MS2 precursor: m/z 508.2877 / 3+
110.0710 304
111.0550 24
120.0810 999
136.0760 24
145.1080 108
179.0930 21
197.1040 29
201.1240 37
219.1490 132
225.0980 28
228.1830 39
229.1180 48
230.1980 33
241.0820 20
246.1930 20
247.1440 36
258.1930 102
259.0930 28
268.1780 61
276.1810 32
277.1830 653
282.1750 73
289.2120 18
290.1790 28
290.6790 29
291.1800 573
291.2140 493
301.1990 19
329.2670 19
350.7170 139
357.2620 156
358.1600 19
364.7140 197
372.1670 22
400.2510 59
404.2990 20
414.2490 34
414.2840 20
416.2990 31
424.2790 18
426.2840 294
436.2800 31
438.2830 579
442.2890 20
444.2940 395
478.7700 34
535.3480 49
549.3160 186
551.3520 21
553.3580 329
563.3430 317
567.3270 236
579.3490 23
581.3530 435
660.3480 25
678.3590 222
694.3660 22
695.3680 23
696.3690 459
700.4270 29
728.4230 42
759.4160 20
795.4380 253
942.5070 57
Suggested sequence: (+144.10)-LVSHFVEEFK(+144.10) (99%)
Modifications: an iTRAQ 4-plex tag on the N-terminus and an iTRAQ 4-plex tag on K10; Calculated monoisotopic mass: 1521.8435 Da; Precursor error: -1.5 ppm; Intensity explained: 84%; Backbone bonds with an ion: 9 of 9; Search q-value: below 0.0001; Neutral mass: 1521.841 Da; Residues the ladder does not order: none
Ion assignments:
110.0710  H immonium
120.0810  F immonium
145.1080  cleaved tag
197.1040  int(SH-CO)
201.1240  int(VE-CO)
219.1490  int(FV-CO)
225.0980  int(SH)
229.1180  int(VE)
230.1980  a1
241.0820  int(EE-H2O)
247.1440  int(FV)
258.1930  b1
259.0930  int(EE)
282.1750  b4-H2O++
291.1800  b4++
291.2140  y1
329.2670  a2
357.2620  b2
358.1600  int(VEE)
364.7140  b5++
372.1670  int(SHF)
414.2490  b6++
416.2990  a3
426.2840  b3-H2O
438.2830  y2
444.2940  b3
478.7700  b7++
549.3160  y3-H2O
553.3580  a4
563.3430  b4-H2O
567.3270  y3
581.3530  b4
678.3590  y4-H2O
696.3690  y4
700.4270  a5
728.4230  b5
795.4380  y5
942.5070  y6

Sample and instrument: The sample was prepared from Mus musculus. Experimental condition: material: sperm; itraq mix: Cmtm4 knockout and wild type. For digestion, trypsin was used. MS used: Q Exactive.